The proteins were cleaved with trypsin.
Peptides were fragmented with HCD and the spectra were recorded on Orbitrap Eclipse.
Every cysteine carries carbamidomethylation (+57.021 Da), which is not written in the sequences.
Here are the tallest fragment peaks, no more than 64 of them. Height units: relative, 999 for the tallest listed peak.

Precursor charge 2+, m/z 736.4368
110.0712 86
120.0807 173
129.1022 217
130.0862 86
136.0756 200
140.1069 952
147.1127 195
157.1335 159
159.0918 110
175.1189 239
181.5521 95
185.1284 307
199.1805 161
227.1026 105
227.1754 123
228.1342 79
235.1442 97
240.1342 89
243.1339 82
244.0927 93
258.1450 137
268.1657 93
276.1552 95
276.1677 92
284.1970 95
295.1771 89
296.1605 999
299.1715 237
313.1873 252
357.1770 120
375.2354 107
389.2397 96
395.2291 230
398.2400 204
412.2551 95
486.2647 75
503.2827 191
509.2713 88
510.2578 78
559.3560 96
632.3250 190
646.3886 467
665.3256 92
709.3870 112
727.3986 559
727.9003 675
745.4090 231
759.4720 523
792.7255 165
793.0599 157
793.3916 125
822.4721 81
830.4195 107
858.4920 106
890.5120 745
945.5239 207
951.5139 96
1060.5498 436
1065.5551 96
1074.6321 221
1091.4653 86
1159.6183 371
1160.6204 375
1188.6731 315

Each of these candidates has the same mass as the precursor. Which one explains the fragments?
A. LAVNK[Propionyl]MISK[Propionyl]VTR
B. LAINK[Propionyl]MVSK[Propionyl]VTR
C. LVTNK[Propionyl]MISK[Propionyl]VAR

A
b and y ions matched to peaks: 12 for A, 7 for B and 1 for C.

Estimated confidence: 90%
Fragment ions: {"157.1335": "a2", "175.1189": "y1", "185.1284": "b2", "276.1677": "y2", "284.1970": "b3", "375.2354": "y3", "398.2400": "b4", "559.3560": "y4", "646.3886": "y5", "759.4720": "y6", "890.5120": "y7", "1074.6321": "y8", "1188.6731": "y9"}